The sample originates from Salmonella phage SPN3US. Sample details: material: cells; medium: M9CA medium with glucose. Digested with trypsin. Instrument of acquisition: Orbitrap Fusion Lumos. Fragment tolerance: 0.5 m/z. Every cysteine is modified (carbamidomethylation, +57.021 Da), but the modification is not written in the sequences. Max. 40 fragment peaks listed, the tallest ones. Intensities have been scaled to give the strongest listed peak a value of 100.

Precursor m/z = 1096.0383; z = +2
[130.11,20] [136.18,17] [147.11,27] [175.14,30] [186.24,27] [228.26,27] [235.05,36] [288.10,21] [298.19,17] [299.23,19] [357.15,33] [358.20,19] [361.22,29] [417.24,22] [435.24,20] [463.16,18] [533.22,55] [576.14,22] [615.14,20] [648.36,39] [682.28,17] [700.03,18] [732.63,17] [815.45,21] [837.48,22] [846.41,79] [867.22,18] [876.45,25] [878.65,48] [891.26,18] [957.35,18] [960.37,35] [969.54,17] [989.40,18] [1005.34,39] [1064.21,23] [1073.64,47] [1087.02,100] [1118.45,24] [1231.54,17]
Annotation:
130.11,y1-NH3
136.18,Y immonium
147.11,y1
186.24,b2
361.22,y3
435.24,a4
463.16,b4
533.22,y5
576.14,b5
648.36,y6
846.41,y8
876.45,b7
960.37,y9
1005.34,b8
1073.64,y10
1087.02,precursor-H2O²⁺
1118.45,b9
1231.54,b10
Proposed peptides:
1. GQYNIYHEILNPTN[Deamidated]GDTLK (98%)
Mods: deamidation on N14 | Chemical formula: C97H147N25O33 | Theoretical neutral mass: 2190.0593 Da | Mass error: +1.2 ppm | Backbone bonds with an ion: 12 of 18 | Species: Salmonella phage | Observed mass: 2190.062 Da | Order not shown by the fragments: G1-Q2, Y3-N4, Y6-H7, P12-T13, G15-D16, T17-L18